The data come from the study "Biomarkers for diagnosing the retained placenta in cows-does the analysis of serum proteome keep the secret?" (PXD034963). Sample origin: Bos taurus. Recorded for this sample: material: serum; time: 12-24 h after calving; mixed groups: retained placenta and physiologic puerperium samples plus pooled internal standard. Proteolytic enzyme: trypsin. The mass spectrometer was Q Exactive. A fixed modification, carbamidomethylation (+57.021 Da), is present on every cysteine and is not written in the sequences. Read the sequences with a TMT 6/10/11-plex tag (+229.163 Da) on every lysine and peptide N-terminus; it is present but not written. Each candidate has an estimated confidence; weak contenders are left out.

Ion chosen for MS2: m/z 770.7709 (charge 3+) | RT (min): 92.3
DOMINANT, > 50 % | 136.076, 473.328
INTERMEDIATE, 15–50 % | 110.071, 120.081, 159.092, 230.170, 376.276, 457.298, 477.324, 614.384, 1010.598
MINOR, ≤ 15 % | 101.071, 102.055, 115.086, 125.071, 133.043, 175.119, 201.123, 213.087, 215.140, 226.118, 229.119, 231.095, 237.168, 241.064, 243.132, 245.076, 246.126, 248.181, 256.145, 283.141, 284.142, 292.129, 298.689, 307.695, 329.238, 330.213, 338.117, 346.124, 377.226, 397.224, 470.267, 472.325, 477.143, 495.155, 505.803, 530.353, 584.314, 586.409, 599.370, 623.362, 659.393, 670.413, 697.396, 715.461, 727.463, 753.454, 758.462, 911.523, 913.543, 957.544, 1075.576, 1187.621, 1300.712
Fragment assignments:
  376.28 y1 +K
  477.32 y2 +T
  614.38 y3 +H
  307.70 y3(2+)
  727.46 y4 +L
  913.54 y5 +W
  1010.60 y6 +P
  505.80 y6(2+)
  599.37 b4
  670.41 b5 +A
  957.54 b7 +TW
  1187.62 b9 +TE
  1300.71 b10 +L
  298.69 y3-H2O(2+)
  753.45 b6-H2O
  397.22 internal-LPW
  101.07 imm Q
  102.06 imm E
  110.07 imm H
  159.09 imm W
  230.17 tag ion
First choice: LGAQATWTELPWLHTK - 99%
Mods: only the fixed ones
Calculated mass: 2309.2938 Da
Bond coverage: 10 of 15
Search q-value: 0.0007
Organism: Bos taurus
Termini: one end was not made by the enzyme
Order not shown by the fragments: L1-Q4, T6-W7, T8-E9